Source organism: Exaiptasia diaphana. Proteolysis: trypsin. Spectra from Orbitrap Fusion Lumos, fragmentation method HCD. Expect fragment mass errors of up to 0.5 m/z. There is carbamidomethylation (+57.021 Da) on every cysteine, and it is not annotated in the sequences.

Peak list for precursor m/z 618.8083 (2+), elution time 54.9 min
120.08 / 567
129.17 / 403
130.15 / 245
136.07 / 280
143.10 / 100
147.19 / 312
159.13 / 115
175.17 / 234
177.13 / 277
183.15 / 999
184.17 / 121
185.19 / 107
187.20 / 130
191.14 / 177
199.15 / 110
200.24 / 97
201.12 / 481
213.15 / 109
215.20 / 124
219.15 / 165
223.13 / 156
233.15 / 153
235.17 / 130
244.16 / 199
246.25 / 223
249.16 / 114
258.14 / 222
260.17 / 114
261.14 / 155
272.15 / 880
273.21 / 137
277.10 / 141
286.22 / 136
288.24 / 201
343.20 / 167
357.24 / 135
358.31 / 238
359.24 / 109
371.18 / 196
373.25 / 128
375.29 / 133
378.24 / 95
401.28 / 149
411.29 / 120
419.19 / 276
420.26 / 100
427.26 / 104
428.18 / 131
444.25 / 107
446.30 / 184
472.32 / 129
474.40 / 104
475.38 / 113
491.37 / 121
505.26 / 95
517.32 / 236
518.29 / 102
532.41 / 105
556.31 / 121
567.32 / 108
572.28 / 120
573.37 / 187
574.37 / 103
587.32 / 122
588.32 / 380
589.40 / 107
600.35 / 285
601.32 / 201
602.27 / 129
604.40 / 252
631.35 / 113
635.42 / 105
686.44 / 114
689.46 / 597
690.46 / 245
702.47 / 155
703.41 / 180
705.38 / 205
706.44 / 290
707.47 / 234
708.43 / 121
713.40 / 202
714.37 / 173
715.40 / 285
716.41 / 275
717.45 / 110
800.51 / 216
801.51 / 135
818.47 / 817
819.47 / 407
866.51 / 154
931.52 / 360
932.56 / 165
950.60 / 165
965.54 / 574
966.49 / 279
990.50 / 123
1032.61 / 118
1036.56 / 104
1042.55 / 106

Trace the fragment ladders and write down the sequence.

The precursor at m/z 618.8083, charge 2+, has a neutral mass of 1235.602 Da.

From the C-terminus, the y series, with water plus one proton (19.018) as its origin:
y1 147.19: +128.17 = K/Q
y2 246.25: +99.06 = V
y3 375.29: +129.04 = E
y4 446.30: +71.01 = A
y5 517.32: +71.02 = A
y6 588.32: +71.00 = A
y7 689.46: +101.14 = T
y8 818.47: +129.01 = E
y9 965.54: +147.07 = F
y10 1036.56: +71.02 = A
Remaining mass between the last y ion and MH+: 200.05 = a mass that would fit A + E, or L/I + S, or T + V

From the N-terminus, the b series, with one proton (1.007) as its origin:
b2 201.12: +200.11 = a mass that would fit A + E, or L/I + S, or T + V
b3 272.15: +71.03 = A
b4 419.19: +147.04 = F

Sequence with mass gaps: [gap 200.11]AFETAAAEV(K/Q).

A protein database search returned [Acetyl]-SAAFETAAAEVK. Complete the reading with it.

Gap 200.11 -> [Acetyl]-SA (200.080)
Peptide mass: 1235.603 Da (calculated).

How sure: firm, 99%
Annotated peaks: 120.08 F immonium | 129.17 y1-H2O | 147.19 y1 | 183.15 b2-H2O | 201.12 b2 | 244.16 a3 | 246.25 y2 | 272.15 b3 | 357.24 y3-H2O | 375.29 y3 | 419.19 b4 | 420.26 b4 M+1 | 446.30 y4 | 517.32 y5 | 518.29 y5 M+1 | 588.32 y6 | 589.40 y6 M+1 | 631.35 b6-H2O | 689.46 y7 | 690.46 y7 M+1 | 818.47 y8 | 819.47 y8 M+1 | 965.54 y9 | 966.49 y9 M+1 | 1036.56 y10